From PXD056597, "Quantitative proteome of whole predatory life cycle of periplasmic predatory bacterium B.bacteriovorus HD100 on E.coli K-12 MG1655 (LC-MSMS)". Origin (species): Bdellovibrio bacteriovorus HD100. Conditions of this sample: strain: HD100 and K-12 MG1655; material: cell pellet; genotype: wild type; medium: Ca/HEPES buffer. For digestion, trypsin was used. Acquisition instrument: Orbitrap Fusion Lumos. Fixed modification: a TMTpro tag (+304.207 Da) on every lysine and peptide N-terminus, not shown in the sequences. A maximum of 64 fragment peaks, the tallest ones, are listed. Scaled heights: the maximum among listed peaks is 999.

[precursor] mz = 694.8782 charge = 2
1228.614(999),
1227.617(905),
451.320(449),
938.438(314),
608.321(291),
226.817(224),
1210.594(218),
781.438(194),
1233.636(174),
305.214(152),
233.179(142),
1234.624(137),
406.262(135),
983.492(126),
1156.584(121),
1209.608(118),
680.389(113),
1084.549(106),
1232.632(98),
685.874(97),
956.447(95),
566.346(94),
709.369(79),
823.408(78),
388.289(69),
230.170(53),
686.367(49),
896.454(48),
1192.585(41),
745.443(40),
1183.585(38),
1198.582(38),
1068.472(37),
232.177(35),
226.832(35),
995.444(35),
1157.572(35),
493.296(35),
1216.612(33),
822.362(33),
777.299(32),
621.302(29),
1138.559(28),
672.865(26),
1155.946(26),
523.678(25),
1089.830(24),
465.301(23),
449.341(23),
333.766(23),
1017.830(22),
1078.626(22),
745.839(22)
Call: TSDTNDK
Estimated probability: 99%
Also possible: none found
Theoretical neutral mass: 1387.7440 Da | Error: -1.6 ppm | Matched intensity: 35% | Bond coverage: 6 of 6 | Protein's organism: Bdellovibrio bacteriovorus | Stretches of unproven order: none
Matched peaks:
1228.614(999) = unknown,
1227.617(905) = unknown,
451.320(449) = y1,
938.438(314) = b6,
608.321(291) = b3,
226.817(224) = unknown,
1210.594(218) = unknown,
781.438(194) = y4,
1233.636(174) = unknown,
305.214(152) = cleaved tag,
233.179(142) = unknown,
1234.624(137) = unknown,
406.262(135) = b1,
983.492(126) = y6,
1156.584(121) = unknown,
1209.608(118) = unknown,
680.389(113) = y3,
1084.549(106) = unknown,
1232.632(98) = unknown,
685.874(97) = parent-H2O^2,
956.447(95) = unknown,
566.346(94) = y2,
709.369(79) = b4,
823.408(78) = b5,
388.289(69) = unknown,
230.170(53) = unknown,
686.367(49) = parent-NH3^2,
896.454(48) = unknown,
1192.585(41) = unknown,
745.443(40) = unknown,
1183.585(38) = unknown,
1198.582(38) = unknown,
1068.472(37) = unknown,
232.177(35) = unknown,
226.832(35) = unknown,
995.444(35) = unknown,
1157.572(35) = unknown,
493.296(35) = b2,
1216.612(33) = unknown,
822.362(33) = unknown,
777.299(32) = unknown,
621.302(29) = unknown,
1138.559(28) = unknown,
672.865(26) = unknown,
1155.946(26) = unknown,
523.678(25) = unknown,
1089.830(24) = unknown,
465.301(23) = a2,
449.341(23) = unknown,
333.766(23) = unknown,
1017.830(22) = unknown,
1078.626(22) = unknown,
745.839(22) = unknown